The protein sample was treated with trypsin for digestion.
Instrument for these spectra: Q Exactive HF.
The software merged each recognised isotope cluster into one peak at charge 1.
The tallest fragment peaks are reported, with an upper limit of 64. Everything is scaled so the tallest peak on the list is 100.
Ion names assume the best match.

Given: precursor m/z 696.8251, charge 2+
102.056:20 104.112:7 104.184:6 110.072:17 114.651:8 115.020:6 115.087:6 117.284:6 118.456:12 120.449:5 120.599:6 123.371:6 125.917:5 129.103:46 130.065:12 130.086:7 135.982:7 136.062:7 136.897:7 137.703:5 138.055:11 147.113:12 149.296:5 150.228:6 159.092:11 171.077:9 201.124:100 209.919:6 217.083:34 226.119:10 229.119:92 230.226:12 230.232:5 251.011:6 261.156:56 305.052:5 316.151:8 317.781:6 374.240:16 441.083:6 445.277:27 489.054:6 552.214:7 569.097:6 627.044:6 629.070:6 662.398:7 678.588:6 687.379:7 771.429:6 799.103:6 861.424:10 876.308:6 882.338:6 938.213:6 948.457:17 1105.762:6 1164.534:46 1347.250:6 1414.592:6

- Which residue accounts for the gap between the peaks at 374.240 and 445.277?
  The observed gap, 71.037, agrees with the residue mass of alanine (A), 71.037.

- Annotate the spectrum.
  147.113 y1, 261.156 y2, 374.240 y3, 445.277 y4, 687.379 y6, 861.424 y7, 948.457 y8, 1164.534 y10, 229.119 b2, 316.151 b3, 129.103 y1-H2O, 130.086 y1-NH3, 201.124 a2, 217.083 int(ES), 102.056 E immonium

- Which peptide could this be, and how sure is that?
  1. VESESC(pam)NQAINK 90%

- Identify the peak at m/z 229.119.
  The ion b2 gives the peak at m/z 229.119; it corresponds to the first 2 residues (VE), charge 1+.